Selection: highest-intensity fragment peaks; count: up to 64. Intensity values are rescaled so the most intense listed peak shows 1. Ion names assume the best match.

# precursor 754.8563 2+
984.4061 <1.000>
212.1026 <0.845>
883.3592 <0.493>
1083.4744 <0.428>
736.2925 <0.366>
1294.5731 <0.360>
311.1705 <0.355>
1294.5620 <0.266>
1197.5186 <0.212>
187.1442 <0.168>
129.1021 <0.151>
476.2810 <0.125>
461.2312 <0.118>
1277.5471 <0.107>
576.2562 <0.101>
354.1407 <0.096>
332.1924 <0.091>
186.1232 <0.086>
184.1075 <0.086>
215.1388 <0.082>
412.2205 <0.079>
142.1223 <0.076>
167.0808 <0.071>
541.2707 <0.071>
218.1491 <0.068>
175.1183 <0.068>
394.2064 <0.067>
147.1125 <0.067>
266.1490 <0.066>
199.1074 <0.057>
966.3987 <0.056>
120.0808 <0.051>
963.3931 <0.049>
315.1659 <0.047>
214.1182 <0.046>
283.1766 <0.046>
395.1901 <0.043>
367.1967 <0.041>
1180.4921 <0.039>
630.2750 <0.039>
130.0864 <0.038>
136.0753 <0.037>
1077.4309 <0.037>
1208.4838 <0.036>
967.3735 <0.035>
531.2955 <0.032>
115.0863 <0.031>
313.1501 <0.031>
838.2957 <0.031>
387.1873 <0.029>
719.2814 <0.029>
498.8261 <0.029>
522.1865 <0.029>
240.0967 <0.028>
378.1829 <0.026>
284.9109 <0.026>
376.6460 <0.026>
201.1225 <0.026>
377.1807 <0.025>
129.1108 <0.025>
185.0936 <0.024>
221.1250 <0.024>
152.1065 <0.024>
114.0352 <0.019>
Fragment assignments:
ion	m/z
y1+	147.1125
y2+	218.1491
y3+	332.1924
y4+	461.2312
y5+	576.2562
y6+	736.2925
y7+	883.3592
y8+	984.4061
y9+	1083.4744
y10+	1197.5186
y11+	1294.5731
b2+	215.1388
y1-H2O+	129.1021
y1-NH3+	130.0864
y2-NH3+	201.1225
y3-NH3+	315.1659
y8-H2O+	966.3987
y8-NH3+	967.3735
y10-NH3+	1180.4921
y11-NH3+	1277.5471
a2+	187.1442
int PN-CO	184.1075
int NV-CO	186.1232
int TP	199.1074
int PN	212.1026
int NV	214.1182
int PNV	311.1705
int TPN	313.1501
int TPNV	412.2205
imm F	120.0808
Putative peptide: ITPNVTFC[Carbamidomethyl]DENAK
How sure: very high
Precursor error: +0.2 ppm; Intensity explained: 77%; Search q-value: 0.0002; Observed mass: 1507.698 Da; Residues whose order the peaks leave open: I1-T2

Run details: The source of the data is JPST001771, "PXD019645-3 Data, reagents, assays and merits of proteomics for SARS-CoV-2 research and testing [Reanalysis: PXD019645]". Conditions of this sample: material: cells. The protein sample was treated with trypsin for digestion. MS/MS acquired on Orbitrap Fusion Lumos.